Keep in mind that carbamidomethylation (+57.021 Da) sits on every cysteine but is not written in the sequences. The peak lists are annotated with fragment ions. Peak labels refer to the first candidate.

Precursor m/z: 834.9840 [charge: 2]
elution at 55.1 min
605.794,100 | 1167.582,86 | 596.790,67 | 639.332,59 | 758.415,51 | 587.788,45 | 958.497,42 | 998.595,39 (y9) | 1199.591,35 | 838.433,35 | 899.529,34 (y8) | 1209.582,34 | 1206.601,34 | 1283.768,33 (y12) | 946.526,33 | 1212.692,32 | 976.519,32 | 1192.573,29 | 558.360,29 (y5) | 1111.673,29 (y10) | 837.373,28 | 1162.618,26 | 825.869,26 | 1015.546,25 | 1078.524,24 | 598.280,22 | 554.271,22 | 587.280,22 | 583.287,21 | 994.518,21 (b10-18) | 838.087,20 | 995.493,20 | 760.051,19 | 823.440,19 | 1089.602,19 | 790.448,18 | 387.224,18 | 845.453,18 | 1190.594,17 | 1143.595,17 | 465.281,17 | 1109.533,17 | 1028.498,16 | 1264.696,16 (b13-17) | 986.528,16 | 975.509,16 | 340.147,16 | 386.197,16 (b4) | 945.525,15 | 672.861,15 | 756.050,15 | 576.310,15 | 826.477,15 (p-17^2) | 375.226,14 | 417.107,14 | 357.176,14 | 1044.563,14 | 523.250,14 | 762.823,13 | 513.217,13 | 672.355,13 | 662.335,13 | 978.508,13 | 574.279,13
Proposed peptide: QSAVATLVNQVAVLQK
Conf.: 0.90
Mods: none
Formula: C73H129N21O23
Monoisotopic mass: 1667.9570 Da
Precursor error: -2.1 ppm
Explained intensity: 14%
Cleavages seen: 5 of 15
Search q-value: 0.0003
Order not fixed by the main ion series: Q1-V4, A5-T6, N9-V11, A12-K16

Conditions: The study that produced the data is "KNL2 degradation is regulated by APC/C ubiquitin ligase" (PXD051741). The sample was prepared from Arabidopsis thaliana. Experimental condition: extract: IgG bead affinity purification, in-gel tryptic digest. The protease used was trypsin. The mass spectrometer used for acquisition was maXis.